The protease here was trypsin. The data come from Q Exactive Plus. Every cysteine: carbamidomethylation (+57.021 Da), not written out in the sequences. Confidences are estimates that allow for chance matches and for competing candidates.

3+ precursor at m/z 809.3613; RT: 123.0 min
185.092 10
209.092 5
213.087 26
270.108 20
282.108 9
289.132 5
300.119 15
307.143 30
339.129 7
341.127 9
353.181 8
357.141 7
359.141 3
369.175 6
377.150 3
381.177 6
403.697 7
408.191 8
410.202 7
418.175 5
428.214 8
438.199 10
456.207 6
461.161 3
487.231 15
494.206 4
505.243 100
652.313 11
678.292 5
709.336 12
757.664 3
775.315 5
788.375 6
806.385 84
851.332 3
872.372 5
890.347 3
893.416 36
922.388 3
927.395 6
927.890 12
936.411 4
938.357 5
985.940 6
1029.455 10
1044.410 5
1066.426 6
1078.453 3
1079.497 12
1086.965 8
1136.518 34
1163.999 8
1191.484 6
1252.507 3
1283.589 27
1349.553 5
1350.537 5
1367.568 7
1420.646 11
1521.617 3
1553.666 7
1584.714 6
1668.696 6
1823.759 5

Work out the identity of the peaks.
m/z 505.243: y4
m/z 806.385: y7
m/z 893.416: y8
m/z 1136.518: y10
m/z 307.143: y2
m/z 1283.589: y11
m/z 213.087: internal PD
m/z 270.108: internal GPD
m/z 487.231: y4-H2O
m/z 300.119: internal PDS
m/z 927.890: y15-NH3++
m/z 709.336: y6
m/z 1079.497: y9
m/z 1420.646: y12
m/z 652.313: y5
m/z 185.092: internal SP
m/z 438.199: b5-H2O
m/z 1029.455: y17++
m/z 282.108: internal PDS-H2O
m/z 341.127: internal PTC-H2O
m/z 428.214: a5
m/z 408.191: y3
m/z 1086.965: y18++
m/z 1163.999: y20++
m/z 403.697: y7++
m/z 357.141: internal GPDS
m/z 369.175: b4
m/z 927.395: y15-H2O++
m/z 456.207: b5
m/z 985.940: y16++
m/z 788.375: y7-H2O
m/z 872.372: y14++
m/z 289.132: y2-H2O
m/z 936.411: y15++
m/z 359.141: internal PTC
m/z 1078.453: y18-NH3++
m/z 461.161: internal CYH

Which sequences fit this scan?
VGPDSVQCYHFGWSPGFPTCK 99%

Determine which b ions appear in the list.
b4 and b5.

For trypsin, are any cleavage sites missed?
None present.

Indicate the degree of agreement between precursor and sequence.
Referenced to the computed m/z of 809.3613, the error is 0.0 ppm.